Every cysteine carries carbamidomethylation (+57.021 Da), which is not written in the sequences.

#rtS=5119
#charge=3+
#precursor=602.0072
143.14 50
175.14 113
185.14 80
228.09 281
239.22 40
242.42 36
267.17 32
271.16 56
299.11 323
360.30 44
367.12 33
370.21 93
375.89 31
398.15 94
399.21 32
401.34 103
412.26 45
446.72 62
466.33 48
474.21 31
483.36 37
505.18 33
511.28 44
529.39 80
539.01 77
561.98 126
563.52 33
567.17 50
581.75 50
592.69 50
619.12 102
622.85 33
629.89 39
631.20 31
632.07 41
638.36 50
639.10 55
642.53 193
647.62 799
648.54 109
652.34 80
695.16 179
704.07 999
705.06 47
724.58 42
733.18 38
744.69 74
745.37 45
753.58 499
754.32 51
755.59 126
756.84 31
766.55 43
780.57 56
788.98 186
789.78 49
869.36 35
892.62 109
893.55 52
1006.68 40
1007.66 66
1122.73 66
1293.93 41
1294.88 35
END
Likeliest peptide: GGLAVLGNDDHLLQLLR
Confidence in the match: 99%
Modifications: none | Molecular formula: C79H134N24O24 | Calculated mass: 1803.0003 Da | Precursor mass error: -0.3 ppm | Backbone bonds with an ion: 13 of 16 | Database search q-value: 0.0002 | Source protein: Formylmethanofuran dehydrogenase subunit A (Mext_1826, A0ABF7PFH0) | Protein positions: 135-151 | Protein's organism: Methylorubrum extorquens | Precursor neutral mass: 1803.000 Da
Peak labels: 175.14: y1; 401.34: y3; 529.39: y4; 642.53: y5; 755.59: y6; 892.62: y7; 1007.66: y8; 1122.73: y9; 561.98: y9^2; 619.12: y10^2; 647.62: y11^2; 704.07: y12^2; 753.58: y13^2; 788.98: y14^2; 228.09: b3; 299.11: b4; 398.15: b5; 581.75: b12^2; 695.16: y12-H2O^2; 370.21: a5; 483.36: a6; 893.55: y7 isotope

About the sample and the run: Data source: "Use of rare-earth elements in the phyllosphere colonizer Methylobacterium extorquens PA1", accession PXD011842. The sample was sourced from Methylorubrum extorquens PA1. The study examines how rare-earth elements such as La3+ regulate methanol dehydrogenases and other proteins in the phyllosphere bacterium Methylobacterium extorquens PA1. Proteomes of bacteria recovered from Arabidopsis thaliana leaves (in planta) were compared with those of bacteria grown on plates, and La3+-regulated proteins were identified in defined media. Sample details: strain: PA1; material: bacterial cells. The peptides come from proteins digested with trypsin. The instrument was Orbitrap Fusion, and the fragmentation method was HCD. Expect fragment mass errors of up to 0.5 m/z.